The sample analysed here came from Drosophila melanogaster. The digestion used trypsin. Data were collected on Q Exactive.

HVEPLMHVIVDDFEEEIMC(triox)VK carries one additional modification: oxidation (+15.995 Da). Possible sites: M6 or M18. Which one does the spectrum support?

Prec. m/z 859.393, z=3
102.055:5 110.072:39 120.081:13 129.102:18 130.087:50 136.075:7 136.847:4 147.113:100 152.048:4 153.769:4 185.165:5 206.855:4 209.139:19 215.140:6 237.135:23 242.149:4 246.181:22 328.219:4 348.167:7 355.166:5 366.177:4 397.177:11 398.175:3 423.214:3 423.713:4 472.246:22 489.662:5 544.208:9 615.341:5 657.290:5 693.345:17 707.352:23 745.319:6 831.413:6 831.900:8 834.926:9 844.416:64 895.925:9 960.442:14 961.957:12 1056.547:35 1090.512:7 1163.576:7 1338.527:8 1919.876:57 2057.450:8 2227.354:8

HVEPLMHVIVDDFEEEIM(ox)C(triox)VK, modified at M18. The modification must be on M18, not on M6, to fit b7 at 844.416, b9 at 1056.547 and b16 at 1919.876.

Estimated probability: 0.90
Peak annotations:
- y1, 147.113
- b7, 844.416
- b16, 1919.876
- y1-NH3, 130.087
- imm H, 110.072
- b9, 1056.547
- b2, 237.135
- b6, 707.352
- y2, 246.181
- b8^2+, 472.246
- a2, 209.139
- y1-H2O, 129.102
- b12^2+, 693.345
- b16^2+, 960.442
- imm F, 120.081
- y3, 397.177
- y4, 544.208
- b15^2+, 895.925
- b18^2+, 1090.512
- b3-H2O, 348.167
- b14^2+, 831.413
- imm E, 102.055
- y5, 657.290
- b3, 366.177